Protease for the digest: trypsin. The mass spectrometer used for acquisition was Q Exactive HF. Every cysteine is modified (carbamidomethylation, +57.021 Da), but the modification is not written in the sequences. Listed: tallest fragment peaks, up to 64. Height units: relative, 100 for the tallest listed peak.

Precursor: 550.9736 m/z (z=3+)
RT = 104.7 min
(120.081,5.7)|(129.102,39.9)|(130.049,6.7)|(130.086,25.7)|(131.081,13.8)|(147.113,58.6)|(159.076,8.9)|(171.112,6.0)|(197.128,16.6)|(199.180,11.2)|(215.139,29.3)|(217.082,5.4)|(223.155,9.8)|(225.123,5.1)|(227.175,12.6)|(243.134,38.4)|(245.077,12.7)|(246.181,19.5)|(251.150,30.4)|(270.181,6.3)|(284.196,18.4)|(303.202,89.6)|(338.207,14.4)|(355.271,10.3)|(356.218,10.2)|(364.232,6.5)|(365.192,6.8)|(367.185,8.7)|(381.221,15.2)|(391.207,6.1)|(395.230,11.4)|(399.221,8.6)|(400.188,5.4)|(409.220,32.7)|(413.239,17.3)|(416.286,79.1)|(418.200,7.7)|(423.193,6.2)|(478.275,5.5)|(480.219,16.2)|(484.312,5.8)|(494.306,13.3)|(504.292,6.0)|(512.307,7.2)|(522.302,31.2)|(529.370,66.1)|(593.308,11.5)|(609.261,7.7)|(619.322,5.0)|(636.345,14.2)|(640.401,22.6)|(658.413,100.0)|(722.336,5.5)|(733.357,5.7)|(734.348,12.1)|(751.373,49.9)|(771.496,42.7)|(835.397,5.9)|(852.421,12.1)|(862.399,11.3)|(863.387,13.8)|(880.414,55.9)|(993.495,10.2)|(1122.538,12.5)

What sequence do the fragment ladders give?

Precursor: m/z 550.9736; charge: 3+; neutral mass: 1649.899 Da.

y series read C-terminus first; origin at water plus a proton (19.018):
y1 147.113: +128.095 = K
y2 246.181: +99.068 = V
y3 303.202: +57.021 = G
y4 416.286: +113.084 = L/I
y5 529.370: +113.084 = L/I
y6 658.413: +129.043 = E
y7 771.496: +113.083 = L/I
Final y -> MH+: 879.41 = a gap, not read here

From the N-terminus, the b series, with one proton (1.007) as its origin:
b2 159.076: +158.069 = maybe A + S, or G + T; order not shown
b4 409.220: +250.144 = maybe H + L/I; order not shown
b5 522.302: +113.082 = L/I
b6 636.345: +114.043 = N
b7 751.373: +115.028 = D
b8 880.414: +129.041 = E
b9 993.495: +113.081 = L/I
b10 1122.538: +129.043 = E

The steps fix [158.069 Da][250.144 Da]LNDELELLGVK, where a mass stands for residues that they leave open. I and L are not distinguished.

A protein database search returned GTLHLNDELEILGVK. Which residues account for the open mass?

GT accounts for the 158.069 gap (calc. 158.069).
LH accounts for the 250.144 gap (calc. 250.143).
Calculated mass 1649.899 Da; observed 1649.899 Da.

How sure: 99%
Peaks accounted for:
y6 658.413
y3 303.202
y4 416.286
y5 529.370
y1 147.113
b8 880.414
b7 751.373
y7 771.496
y1-H2O 129.102
EL internal 243.134
b4 409.220
b5 522.302
LH internal 251.150
TL internal 215.139
y1-NH3 130.086
y6-H2O 640.401
y2 246.181
ILG internal 284.196
EILG internal 413.239
TL-H2O internal 197.128
HLND internal 480.219
a4 381.221
LEI-H2O internal 338.207
b6 636.345
a2 131.081
b8-NH3 863.387
a5 494.306
DE internal 245.077
IL internal 227.175
b10 1122.538
a8 852.421
b7-NH3 734.348
b8-H2O 862.399
IL-CO internal 199.180
LEI internal 356.218
b9 993.495
LH-CO internal 223.155
b2 159.076
b7-H2O++ 367.185
HLN internal 365.192
LHL internal 364.232
LGV internal 270.181
b4-H2O 391.207
b5-H2O 504.292
LG internal 171.112
b7-H2O 733.357
LHLN internal 478.275
DE-CO internal 217.082
EL-H2O internal 225.123
b6-NH3 619.322